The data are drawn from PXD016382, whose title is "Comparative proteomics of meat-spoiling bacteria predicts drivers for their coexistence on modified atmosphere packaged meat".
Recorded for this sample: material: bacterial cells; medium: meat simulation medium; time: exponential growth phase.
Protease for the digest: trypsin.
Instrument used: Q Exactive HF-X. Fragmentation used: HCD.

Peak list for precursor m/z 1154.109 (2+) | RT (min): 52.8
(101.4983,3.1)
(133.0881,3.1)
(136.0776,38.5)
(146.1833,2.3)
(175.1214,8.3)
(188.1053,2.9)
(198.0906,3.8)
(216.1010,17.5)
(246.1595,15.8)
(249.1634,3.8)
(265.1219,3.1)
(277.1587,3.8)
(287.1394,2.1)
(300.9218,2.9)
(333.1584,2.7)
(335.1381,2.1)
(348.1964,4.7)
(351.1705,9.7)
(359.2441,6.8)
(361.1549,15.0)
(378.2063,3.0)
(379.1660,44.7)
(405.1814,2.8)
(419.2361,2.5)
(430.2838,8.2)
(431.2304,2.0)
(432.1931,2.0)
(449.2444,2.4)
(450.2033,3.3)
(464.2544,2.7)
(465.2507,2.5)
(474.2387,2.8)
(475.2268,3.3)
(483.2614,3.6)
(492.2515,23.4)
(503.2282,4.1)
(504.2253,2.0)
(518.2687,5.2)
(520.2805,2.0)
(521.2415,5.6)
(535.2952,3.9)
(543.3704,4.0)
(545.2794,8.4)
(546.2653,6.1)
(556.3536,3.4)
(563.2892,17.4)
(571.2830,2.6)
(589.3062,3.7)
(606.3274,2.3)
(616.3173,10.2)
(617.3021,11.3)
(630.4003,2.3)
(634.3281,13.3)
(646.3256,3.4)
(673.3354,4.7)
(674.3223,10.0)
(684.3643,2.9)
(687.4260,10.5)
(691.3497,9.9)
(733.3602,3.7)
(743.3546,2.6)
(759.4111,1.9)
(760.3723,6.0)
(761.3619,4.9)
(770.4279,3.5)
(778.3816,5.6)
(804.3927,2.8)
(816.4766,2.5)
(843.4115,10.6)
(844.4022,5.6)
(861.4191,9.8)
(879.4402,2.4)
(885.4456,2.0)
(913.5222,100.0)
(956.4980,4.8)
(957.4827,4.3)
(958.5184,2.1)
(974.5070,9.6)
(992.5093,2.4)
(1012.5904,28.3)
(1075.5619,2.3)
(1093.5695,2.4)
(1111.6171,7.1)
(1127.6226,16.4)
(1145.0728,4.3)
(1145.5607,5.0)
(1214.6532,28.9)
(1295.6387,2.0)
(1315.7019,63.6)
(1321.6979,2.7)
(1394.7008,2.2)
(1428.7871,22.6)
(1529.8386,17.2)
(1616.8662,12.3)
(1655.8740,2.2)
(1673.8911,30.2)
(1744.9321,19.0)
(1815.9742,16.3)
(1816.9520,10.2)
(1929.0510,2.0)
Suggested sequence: NTYIAAGSTITSDVPEGSLAIAR (firm, 99%)
Elemental formula: C99H163N27O36; Monoisotopic mass: 2306.1754 Da; Share of listed intensity explained: 84%; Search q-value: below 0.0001; From protein: Bifunctional protein GlmU (glmU, A0AAW8R9D3); Residues: 418-440; Observed mass: 2306.203 Da; Order not shown by the fragments: N1-T2, P15-E16
Matched peaks:
ion	m/z
immonium Y	136.0776
y_1	175.1214
a_2	188.1053
b_2-H2O	198.0906
b_2	216.1010
y_2	246.1595
internal YI-CO	249.1634
internal TY	265.1219
internal YI	277.1587
internal AAGS	287.1394
internal YIA	348.1964
a_3	351.1705
y_3	359.2441
b_3-H2O	361.1549
internal TYI	378.2063
b_3	379.1660
internal YIAA	419.2361
y_4	430.2838
internal TYIA	449.2444
a_4	464.2544
b_4-H2O	474.2387
b_4-NH3	475.2268
b_4	492.2515
a_5	535.2952
y_5	543.3704
b_5-H2O	545.2794
b_5-NH3	546.2653
b_5	563.2892
b_6-H2O	616.3173
b_6-NH3	617.3021
y_6	630.4003
b_6	634.3281
b_7-H2O	673.3354
b_7-NH3	674.3223
y_7	687.4260
b_7	691.3497
b_8-H2O	760.3723
b_8-NH3	761.3619
b_8	778.3816
b_9-H2O	861.4191
b_9	879.4402
y_9	913.5222
b_10-H2O	974.5070
b_10	992.5093
y_10	1012.5904
b_11-H2O	1075.5619
b_11	1093.5695
y_11	1127.6226
y_12	1214.6532
b_13	1295.6387
y_13	1315.7019
b_14	1394.7008
y_14	1428.7871
y_15	1529.8386
y_16	1616.8662
y_17-H2O	1655.8740
y_17	1673.8911
y_18	1744.9321
y_19	1815.9742
y_20	1929.0510